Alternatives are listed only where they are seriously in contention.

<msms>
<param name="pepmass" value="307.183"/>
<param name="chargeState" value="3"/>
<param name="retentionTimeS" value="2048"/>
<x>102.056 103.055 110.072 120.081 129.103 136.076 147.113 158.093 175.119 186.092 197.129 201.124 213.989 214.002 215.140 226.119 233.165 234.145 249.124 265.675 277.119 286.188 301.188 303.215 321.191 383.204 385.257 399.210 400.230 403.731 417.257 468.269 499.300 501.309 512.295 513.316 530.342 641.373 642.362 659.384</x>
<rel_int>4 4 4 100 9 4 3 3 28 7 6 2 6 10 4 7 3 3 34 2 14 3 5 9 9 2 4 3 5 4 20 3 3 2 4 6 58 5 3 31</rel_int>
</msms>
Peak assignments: y1 (175.12); y2 (303.22); y3 (417.26); y4 (530.34); y4^2 (265.68); y5 (659.38); y6^2 (403.73); y1-NH3 (158.09); y2-NH3 (286.19); y3-NH3 (400.23); y4-NH3 (513.32); y5-H2O (641.37); y5-NH3 (642.36); y5-H2O^2 (321.19); a2 (233.17); int(FE-CO) (249.12); int(FE) (277.12); immonium E (102.06); immonium F (120.08)
Proposed sequence: IFELNKR
ID confidence: 0.90
Close rivals: IFRIENK (0.05)
More than one sequence is compatible with the scan.
Elemental formula: C42H70N12O11
Theoretical neutral mass: 918.5287 Da
Backbone bonds with an ion: 6 of 6
Precursor neutral mass: 918.527 Da

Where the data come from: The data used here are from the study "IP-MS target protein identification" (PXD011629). Recorded for this sample: material: SDS-PAGE gel band of immunoprecipitate; treatment: immunoprecipitation with monoclonal antibody; extract: antibody pull-down, in-gel digest. The protease here was trypsin. Precursors were fragmented using HCD.